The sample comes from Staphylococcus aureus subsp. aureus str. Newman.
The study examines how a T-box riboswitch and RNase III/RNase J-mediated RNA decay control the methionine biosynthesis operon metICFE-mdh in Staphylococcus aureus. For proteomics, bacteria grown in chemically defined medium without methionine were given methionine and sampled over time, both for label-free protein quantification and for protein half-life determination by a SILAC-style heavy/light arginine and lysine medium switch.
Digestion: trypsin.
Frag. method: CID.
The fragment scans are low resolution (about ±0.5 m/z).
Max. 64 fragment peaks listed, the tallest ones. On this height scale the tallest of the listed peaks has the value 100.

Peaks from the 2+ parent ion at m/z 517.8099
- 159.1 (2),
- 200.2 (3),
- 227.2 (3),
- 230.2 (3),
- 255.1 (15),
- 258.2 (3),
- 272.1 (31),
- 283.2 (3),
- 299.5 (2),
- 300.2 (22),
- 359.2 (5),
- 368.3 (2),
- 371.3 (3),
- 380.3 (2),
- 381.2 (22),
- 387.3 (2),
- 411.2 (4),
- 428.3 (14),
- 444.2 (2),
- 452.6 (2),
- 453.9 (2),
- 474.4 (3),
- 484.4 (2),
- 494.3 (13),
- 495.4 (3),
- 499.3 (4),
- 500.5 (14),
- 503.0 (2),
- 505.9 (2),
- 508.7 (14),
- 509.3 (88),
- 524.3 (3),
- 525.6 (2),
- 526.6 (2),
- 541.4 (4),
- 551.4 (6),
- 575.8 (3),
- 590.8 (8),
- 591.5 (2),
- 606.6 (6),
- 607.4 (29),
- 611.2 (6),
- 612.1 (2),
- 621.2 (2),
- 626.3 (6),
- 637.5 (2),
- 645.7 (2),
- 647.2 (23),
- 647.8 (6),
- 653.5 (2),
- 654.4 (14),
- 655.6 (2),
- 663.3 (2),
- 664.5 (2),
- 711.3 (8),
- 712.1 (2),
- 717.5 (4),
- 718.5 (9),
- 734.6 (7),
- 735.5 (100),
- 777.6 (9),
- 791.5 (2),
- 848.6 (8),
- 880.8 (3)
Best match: WLQILPEK[Label:13C(6)15N(2)], 99%
PTMs: a heavy SILAC label on K8 | Molecular formula: C44[13C]6H79N9[15N]2O12 | Monoisotopic mass: 1033.6052 Da | Explained intensity: 52% | Bond coverage: 5 of 7 | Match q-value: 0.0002 | From protein: DUF402 domain-containing protein (NWMN_0640, A0A0H3K7F9) | Protein's organism: Staphylococcus aureus | Measured neutral mass: 1033.605 Da | Stretches of unproven order: P6-K8
Assigned peaks: 272.1 is a2 | 300.2 is b2 | 368.3 is y6^2+ | 381.2 is y3 | 411.2 is b3-17 | 428.3 is b3 | 494.3 is y4 | 495.4 is y4 isotope | 508.7 is parent-18^2+ | 524.3 is b4-17 | 541.4 is b4 | 607.4 is y5 | 637.5 is b5-17 | 654.4 is b5 | 655.6 is b5 isotope | 717.5 is y6-18 | 718.5 is y6-17 | 735.5 is y6 | 848.6 is y7